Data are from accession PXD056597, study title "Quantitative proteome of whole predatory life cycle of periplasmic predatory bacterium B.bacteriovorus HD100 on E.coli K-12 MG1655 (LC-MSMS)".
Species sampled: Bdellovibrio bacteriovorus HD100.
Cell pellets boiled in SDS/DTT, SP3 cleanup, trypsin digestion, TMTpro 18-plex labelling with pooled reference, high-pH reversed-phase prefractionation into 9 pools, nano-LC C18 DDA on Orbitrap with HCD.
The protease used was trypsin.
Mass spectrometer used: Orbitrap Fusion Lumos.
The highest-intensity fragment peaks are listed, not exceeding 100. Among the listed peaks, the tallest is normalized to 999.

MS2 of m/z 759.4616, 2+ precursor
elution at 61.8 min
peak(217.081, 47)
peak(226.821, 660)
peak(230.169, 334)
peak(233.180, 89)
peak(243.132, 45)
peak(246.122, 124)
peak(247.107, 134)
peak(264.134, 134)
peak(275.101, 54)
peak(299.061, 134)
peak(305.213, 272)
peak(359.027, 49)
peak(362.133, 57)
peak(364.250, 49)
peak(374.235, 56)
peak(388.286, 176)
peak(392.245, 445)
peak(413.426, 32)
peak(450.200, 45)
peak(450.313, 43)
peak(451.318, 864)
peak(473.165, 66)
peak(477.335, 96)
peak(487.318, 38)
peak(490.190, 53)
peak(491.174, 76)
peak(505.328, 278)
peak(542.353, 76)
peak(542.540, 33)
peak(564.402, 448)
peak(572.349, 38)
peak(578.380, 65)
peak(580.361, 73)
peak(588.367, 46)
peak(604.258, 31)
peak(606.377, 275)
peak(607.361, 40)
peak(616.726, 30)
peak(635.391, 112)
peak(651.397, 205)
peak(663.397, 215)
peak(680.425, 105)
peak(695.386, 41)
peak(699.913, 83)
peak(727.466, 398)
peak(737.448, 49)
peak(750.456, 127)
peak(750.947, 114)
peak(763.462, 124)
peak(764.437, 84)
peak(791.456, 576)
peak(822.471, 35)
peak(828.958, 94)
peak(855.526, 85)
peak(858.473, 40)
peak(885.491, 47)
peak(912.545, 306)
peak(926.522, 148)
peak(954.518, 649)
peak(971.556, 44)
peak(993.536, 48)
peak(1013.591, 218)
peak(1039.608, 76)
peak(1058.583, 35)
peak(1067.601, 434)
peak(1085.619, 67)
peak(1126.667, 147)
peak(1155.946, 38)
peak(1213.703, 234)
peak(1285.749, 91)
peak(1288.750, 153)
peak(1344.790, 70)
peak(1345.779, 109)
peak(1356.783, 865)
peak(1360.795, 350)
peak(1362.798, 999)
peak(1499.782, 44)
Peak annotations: [(305.213, "cleaved tag"), (364.250, "a1"), (392.245, "b1"), (450.200, "internal-TGQY"), (451.318, "y1"), (477.335, "a2"), (487.318, "b2-18"), (505.328, "b2"), (564.402, "y2"), (578.380, "a3"), (588.367, "b3-18"), (606.377, "b3"), (663.397, "b4"), (727.466, "y3"), (750.456, "parent-18^2"), (750.947, "parent-17^2"), (763.462, "a5"), (791.456, "b5"), (855.526, "y4"), (912.545, "y5"), (926.522, "a6"), (954.518, "b6"), (1013.591, "y6"), (1039.608, "a7"), (1067.601, "b7"), (1126.667, "y7")]
Candidate peptides:
1. [TMTpro]-SLTGQYLK[TMTpro] | high
Modified residues: a TMTpro tag on the N-terminus and a TMTpro tag on K8
Chemical formula: C57[13C]14H118N12[15N]4O19
Monoisotopic mass: 1516.9110 Da
Precursor error: -1.6 ppm
Intensity explained: 49%
Backbone bonds with an ion: 7 of 7
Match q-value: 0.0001
Protein match: UvrABC system protein A (uvrA, Q6MRC9)
Protein positions: 966-973
Taxon: Bdellovibrio bacteriovorus
Measured neutral mass: 1516.909 Da
Residues whose order the peaks leave open: none